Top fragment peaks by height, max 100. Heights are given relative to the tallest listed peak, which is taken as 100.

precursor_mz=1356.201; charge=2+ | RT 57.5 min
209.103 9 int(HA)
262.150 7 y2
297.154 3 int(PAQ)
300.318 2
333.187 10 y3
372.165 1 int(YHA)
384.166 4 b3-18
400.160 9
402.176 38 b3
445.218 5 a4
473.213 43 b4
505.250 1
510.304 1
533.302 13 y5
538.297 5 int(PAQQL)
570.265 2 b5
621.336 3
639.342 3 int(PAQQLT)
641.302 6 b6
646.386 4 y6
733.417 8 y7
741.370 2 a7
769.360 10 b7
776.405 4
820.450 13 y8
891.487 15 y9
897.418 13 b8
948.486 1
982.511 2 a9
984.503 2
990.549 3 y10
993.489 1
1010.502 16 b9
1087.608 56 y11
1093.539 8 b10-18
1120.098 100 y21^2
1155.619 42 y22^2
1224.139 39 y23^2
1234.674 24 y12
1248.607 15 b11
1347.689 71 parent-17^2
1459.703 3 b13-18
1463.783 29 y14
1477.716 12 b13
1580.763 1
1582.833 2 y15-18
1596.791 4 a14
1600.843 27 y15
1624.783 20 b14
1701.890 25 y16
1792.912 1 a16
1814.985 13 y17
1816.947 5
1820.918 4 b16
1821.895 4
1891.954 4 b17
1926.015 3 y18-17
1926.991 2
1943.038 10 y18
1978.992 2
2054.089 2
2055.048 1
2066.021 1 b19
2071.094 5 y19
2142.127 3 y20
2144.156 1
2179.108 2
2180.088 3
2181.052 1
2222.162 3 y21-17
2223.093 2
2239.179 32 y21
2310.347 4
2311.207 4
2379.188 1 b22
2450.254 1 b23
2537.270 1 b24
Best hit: TYHAPAQQLTHTQFPVASSISLASR
Reliability: 0.99
Explained intensity: 93% | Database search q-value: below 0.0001 | Protein's organism: Mus musculus | Neutral mass: 2710.387 Da | Stretches of unproven order: T1-Y2, T12-Q13, S21-L22

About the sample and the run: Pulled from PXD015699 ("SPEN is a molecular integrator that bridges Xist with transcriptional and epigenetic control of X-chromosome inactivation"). The sample derives from Mus musculus. Sample conditions: material: nuclear extract; extract: GFP-trap immunoprecipitate. Enzyme used for proteolysis: trypsin. Instrument: Q Exactive HF-X (fragmentation by HCD).